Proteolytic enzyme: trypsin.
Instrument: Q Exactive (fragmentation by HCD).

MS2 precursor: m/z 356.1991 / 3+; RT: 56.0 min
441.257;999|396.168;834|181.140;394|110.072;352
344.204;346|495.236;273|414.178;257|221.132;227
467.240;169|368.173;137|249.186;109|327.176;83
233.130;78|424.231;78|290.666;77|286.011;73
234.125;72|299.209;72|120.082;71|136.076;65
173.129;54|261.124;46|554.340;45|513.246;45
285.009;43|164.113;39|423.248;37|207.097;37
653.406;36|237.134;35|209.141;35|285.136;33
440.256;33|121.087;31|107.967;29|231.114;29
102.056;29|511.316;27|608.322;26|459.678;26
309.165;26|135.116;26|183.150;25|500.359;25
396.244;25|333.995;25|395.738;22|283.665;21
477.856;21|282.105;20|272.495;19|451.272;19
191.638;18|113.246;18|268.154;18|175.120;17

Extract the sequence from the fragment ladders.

Precursor (3+) at m/z 356.1991: neutral mass 1065.575 Da.

Series: y; read from: C-terminus; start: water plus a proton (19.018):
y1 181.140: +162.122 = R(+6.02)
y2 344.204: +163.064 = Y
y3 441.257: +97.053 = P
y4 554.340: +113.083 = L/I
y5 653.406: +99.066 = V
MH+ exceeds the last y ion by 413.18, corresponding to unidentified residues

With a proton (1.007) as the starting point, the b ladder from the N-terminus reads:
b? 414.178: +413.171 = unidentified residues
b? 513.246: +99.068 = V

These steps get as far as (413.171 Da)VLPYR[Label:13C(6)], leaving the gaps open. Mass does not tell L from I, so L stands for either.

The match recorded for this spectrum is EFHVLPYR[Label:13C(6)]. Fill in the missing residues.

Gap 413.171 -> EFH (413.170)
Its calculated mass is 1065.570 Da, and the precursor gives 1065.575.

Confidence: 99%
Annotation:
- a1, 102.06
- imm. H, 110.07
- imm. F, 120.08
- imm. Y, 136.08
- y1-NH3, 164.11
- y1, 181.14
- int. HV-CO, 209.14
- y3++, 221.13
- int. PY-CO, 233.13
- int. HV, 237.13
- int. PY, 261.12
- int. FH, 285.14
- y2-NH3, 327.18
- y2, 344.20
- y6++, 395.74
- b3-H2O, 396.17
- b3, 414.18
- y3-H2O, 423.25
- y3-NH3, 424.23
- y3, 441.26
- b4-H2O, 495.24
- b4, 513.25
- y4, 554.34
- b5-H2O, 608.32
- y5, 653.41